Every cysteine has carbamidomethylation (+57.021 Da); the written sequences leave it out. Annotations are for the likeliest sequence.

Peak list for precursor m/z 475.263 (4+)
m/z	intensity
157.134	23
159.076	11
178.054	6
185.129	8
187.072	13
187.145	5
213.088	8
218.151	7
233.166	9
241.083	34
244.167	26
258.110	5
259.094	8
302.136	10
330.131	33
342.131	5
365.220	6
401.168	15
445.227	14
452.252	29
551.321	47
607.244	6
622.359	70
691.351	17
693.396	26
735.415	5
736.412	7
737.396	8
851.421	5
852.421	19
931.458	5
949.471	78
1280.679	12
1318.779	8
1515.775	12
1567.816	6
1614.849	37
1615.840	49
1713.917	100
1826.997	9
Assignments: none made
Candidates, best first: no reliable match

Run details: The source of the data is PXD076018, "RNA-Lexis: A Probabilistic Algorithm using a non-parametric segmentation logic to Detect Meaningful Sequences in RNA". Source species: Homo sapiens. Proteins were subjected to digestion with trypsin. Data were collected on Orbitrap Exploris 480. Fragment m/z values are singly charged equivalents where a charge could be assigned, and as recorded otherwise.